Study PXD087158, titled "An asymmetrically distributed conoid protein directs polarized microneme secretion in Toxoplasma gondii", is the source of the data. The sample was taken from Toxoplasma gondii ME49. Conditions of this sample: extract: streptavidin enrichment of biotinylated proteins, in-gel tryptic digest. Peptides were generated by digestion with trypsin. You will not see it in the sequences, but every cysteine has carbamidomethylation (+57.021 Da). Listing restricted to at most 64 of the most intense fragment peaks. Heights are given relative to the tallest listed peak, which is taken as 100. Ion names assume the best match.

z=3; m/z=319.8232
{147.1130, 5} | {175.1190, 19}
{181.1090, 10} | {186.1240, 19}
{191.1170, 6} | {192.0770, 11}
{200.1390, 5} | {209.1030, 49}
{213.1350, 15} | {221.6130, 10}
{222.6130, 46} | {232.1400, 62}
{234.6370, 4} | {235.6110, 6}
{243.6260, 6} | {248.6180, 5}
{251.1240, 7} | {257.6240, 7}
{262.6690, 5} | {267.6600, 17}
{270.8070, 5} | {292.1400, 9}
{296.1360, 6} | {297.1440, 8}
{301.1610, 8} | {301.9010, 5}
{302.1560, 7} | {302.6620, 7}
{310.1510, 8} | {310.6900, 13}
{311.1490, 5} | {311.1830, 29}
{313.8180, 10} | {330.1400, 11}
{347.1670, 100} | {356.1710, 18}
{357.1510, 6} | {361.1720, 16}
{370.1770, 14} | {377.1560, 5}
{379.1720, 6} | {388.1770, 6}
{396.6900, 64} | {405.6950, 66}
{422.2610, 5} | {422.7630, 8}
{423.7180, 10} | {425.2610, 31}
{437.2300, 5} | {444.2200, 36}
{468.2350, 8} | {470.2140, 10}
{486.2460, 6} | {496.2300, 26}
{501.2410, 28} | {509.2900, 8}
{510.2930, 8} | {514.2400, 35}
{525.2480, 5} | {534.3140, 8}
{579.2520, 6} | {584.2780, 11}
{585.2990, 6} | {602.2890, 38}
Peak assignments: y1 (175.1190) | y2 (232.1400) | y3 (347.1670) | y4 (444.2200) | y4 2+ (222.6130) | y5 (501.2410) | y5 2+ (251.1240) | y6 (602.2890) | y7 2+ (370.1770) | y8 2+ (405.6950) | b3 (356.1710) | b5 (514.2400) | b5 2+ (257.6240) | y3-NH3 (330.1400) | y6-H2O (584.2780) | y7-H2O 2+ (361.1720) | y8-H2O 2+ (396.6900) | b5-H2O (496.2300) | b5-H2O 2+ (248.6180) | b6-H2O 2+ (297.1440) | a2 (191.1170) | a5 (486.2460) | parent-H2O 3+ (313.8180) | int AH-CO (181.1090) | int AH (209.1030) | int AHT-H2O (292.1400) | int HTG (296.1360) | int AHT (310.1510)
Top candidate: FAHTGPN[Deamidated]GR
Conf.: very strong
Theoretical neutral mass: 956.4464 Da; Precursor error: +1.4 ppm; Bonds covered: 8 of 8; Protein: non-specific serine/threonine protein kinase (TGME49_253440, S8FAN7); Measured neutral mass: 956.448 Da; Residues whose order the peaks leave open: none